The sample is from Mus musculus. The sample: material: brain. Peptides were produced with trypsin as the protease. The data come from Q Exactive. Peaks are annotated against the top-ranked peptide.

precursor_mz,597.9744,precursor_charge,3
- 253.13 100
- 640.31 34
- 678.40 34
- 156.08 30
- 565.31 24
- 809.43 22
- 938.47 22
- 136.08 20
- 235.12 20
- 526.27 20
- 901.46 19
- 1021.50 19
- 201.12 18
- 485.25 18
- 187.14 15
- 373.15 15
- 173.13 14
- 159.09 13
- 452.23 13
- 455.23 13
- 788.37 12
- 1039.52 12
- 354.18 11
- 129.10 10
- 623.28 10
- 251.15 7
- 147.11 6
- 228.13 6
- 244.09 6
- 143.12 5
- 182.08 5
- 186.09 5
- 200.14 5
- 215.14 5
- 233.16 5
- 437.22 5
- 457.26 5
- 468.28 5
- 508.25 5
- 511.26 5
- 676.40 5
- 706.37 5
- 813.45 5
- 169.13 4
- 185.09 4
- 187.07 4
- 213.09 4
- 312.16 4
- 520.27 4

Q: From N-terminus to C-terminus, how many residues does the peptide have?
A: 16 residues long.

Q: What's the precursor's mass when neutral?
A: With 1.00728 as the proton mass, (m/z − 1.00728) × 3 = 1790.901 Da.

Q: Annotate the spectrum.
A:
- y1, 156.08
- y2, 253.13
- y3, 354.18
- y4, 455.23
- y5, 526.27
- y6, 640.31
- b4, 452.23
- b5, 565.31
- b6, 678.40
- b7, 809.43
- b8, 938.47
- b9, 1039.52
- b9^2+, 520.27
- y2-H2O, 235.12
- y4-H2O, 437.22
- y5-H2O, 508.25
- y6-NH3, 623.28
- b9-H2O^2+, 511.26
- int SL-CO, 173.13
- int NA, 186.09
- int TL-CO, 187.14
- int LN-CO, 200.14
- int SL, 201.12
- int TL, 215.14
- int LN, 228.13
- int LH, 251.15

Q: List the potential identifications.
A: {"NSLHLLMETLNATTPH": "very strong"}

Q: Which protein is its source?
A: Unconventional myosin-Va (Myo5a, Q99104), residues 641 to 656.